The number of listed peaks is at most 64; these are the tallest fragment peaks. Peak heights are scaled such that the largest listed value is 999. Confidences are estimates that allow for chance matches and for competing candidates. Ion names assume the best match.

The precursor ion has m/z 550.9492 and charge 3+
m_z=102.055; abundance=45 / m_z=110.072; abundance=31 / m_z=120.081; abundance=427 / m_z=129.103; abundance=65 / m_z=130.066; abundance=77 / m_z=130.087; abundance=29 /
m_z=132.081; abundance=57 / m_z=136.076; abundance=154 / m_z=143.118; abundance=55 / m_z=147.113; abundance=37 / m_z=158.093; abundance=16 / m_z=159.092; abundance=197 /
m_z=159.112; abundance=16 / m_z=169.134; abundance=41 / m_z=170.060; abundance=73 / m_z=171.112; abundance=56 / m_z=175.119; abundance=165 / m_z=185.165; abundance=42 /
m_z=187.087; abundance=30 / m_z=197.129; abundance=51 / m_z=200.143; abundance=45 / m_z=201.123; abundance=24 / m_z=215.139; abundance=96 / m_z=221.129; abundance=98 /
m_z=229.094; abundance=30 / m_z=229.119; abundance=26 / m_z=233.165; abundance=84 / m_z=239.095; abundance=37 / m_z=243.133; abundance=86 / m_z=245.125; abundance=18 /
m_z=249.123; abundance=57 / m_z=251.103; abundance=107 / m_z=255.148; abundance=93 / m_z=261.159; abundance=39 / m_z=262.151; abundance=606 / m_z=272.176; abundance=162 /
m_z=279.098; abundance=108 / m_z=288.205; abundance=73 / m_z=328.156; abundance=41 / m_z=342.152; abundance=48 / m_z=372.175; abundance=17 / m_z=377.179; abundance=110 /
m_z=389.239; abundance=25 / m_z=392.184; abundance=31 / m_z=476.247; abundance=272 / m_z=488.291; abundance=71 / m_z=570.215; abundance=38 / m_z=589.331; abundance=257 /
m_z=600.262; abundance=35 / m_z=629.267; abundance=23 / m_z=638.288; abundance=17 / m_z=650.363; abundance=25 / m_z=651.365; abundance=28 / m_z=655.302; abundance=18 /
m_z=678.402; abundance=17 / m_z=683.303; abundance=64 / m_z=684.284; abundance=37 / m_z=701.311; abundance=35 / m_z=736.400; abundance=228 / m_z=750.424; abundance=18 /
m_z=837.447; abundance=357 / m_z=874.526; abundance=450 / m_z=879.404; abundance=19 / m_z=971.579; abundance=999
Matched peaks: 175.119 y1 +R, 262.151 y2 +S, 377.179 y3 +D, 476.247 y4 +V, 589.331 y5 +I, 736.400 y6 +F, 837.447 y7 +T, 243.133 b2 +IE, 372.175 b3 +E, 600.262 b5 +NN, 701.311 b6 +T, 158.093 y1-NH3, 245.125 y2-NH3, 683.303 b6-H2O, 684.284 b6-NH3, 215.139 a2, 221.129 int TF-CO, 229.094 int NN, 233.165 int FI-CO, 249.123 int TF, 261.159 int FI, 102.055 immonium E, 120.081 immonium F
Best candidate: IEENNTLTFIVDSR
Certainty: 99%
Chemical formula: C71H115N19O26; Theoretical neutral mass: 1649.8261 Da; Share of listed intensity explained: 47%; Taxon: Trypanosoma brucei; Neutral mass: 1649.826 Da; Residues the ladder does not order: I1-E2

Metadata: This one is from Trypanosoma brucei. Sample conditions: material: cells; time: bloodstream form. Proteins were proteolysed with trypsin. The mass spectrometer was Q Exactive. Fragment m/z values are singly charged equivalents where a charge could be assigned, and as recorded otherwise.